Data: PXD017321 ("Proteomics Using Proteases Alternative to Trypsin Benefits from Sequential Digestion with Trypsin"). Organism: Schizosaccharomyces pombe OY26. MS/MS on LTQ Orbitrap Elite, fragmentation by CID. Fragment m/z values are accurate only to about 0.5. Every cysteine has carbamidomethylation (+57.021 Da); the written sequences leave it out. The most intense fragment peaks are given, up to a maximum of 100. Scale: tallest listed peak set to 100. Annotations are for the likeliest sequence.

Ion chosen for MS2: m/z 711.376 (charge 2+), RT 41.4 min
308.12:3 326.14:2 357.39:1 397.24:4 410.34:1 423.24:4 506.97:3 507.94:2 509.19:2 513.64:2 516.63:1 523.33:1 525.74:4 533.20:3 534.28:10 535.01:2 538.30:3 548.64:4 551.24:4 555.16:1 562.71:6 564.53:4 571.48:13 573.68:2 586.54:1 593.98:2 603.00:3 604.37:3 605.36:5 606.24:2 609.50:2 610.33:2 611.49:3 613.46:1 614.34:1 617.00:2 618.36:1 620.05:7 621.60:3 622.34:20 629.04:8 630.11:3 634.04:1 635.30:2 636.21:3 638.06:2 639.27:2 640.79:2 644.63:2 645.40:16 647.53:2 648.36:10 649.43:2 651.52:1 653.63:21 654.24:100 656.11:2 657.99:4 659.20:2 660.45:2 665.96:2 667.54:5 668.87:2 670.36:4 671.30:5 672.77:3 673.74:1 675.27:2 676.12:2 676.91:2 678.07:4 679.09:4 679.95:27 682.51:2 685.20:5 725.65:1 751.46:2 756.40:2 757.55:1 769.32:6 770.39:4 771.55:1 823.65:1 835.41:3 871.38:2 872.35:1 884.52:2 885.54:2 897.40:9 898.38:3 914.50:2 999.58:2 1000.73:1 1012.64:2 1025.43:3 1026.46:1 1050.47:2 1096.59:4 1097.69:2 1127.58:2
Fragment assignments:
423.24 → y3 +KEM[Oxidation]
551.24 → y4 +Q
769.32 → y6 +AF
897.40 → y7 +K
1025.43 → y8 +K
1096.59 → y9 +A
654.24 → y11^2 +PL
397.24 → b4
533.20 → y4-H2O
534.28 → y4-NH3
308.12 → b3-H2O
770.39 → y6 isotope
898.38 → y7 isotope
1026.46 → y8 isotope
1097.69 → y9 isotope
Interpretation: DPLAKKAFQKEM[Oxidation]
Conf.: 98%
Modified residues: oxidation on M12
Chemical formula: C63H104N16O19S
Calculated monoisotopic mass: 1420.7384 Da
Matched intensity: 35%
Bonds covered: 7 of 11
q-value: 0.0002
Taxon: Schizosaccharomyces pombe
Observed mass: 1420.737 Da
Stretches of unproven order: P2-L3, A7-F8, K10-M12